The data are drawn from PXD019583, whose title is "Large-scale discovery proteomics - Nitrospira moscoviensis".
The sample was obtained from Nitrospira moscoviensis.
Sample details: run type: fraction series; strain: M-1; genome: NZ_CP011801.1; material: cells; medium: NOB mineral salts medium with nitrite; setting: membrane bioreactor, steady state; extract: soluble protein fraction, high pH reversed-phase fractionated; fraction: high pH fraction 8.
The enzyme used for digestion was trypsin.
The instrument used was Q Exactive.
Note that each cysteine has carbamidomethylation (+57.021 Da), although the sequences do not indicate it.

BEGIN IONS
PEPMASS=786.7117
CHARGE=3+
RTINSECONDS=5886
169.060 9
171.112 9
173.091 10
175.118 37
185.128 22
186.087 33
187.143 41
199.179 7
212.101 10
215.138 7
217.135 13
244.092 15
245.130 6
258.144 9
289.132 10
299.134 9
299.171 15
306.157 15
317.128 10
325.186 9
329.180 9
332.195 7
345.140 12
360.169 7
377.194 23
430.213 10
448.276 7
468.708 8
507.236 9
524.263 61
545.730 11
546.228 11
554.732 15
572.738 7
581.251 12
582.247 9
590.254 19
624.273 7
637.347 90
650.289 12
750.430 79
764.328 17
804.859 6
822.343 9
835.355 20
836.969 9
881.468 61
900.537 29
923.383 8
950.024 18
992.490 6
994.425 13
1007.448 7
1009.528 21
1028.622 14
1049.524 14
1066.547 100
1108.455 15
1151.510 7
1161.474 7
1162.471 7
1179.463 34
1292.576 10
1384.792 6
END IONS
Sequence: GDATPNHETANALGQMILFAMR
Assignment confidence: 0.99
Runners-up: n/a
Theoretical neutral mass: 2357.1256 Da
Precursor error: -5.2 ppm
Share of listed intensity explained: 74%
Bonds covered: 16 of 21
From protein: Helix-turn-helix domain protein (NITMOv2_2937, A0A0K2GFG3)
Protein positions: 86-107
Species: Nitrospira moscoviensis
Measured neutral mass: 2357.113 Da
Peaks accounted for: 175.118 -> y1 +R, 306.157 -> y2 +M, 377.194 -> y3 +A, 524.263 -> y4 +F, 637.347 -> y5 +L, 750.430 -> y6 +I, 881.468 -> y7 +M, 1009.528 -> y8 +Q, 1066.547 -> y9 +G, 244.092 -> b3 +GDA, 345.140 -> b4 +T, 822.343 -> b8, 923.383 -> b9 +T, 994.425 -> b10 +A, 1108.455 -> b11 +N, 554.732 -> b11(2+), 590.254 -> b12(2+) +A, 1292.576 -> b13 +L, 804.859 -> b16(2+) +GQM, 289.132 -> y2-17, 360.169 -> y3-17, 507.236 -> y4-17, 992.490 -> y8-17, 1049.524 -> y9-17, 545.730 -> b11-18(2+), 546.228 -> b11-17(2+), 1161.474 -> b12-18, 1162.471 -> b12-17, 581.251 -> b12-18(2+), 171.112 -> internal LG, 173.091 -> internal AT, 185.128 -> internal AL, 186.087 -> internal AN, 212.101 -> internal PN, 217.135 -> internal MI-28, 245.130 -> internal MI, 299.171 -> internal NAL, 317.128 -> internal GQM, 332.195 -> internal LFA, 430.213 -> internal LGQM, 650.289 -> internal PNHETA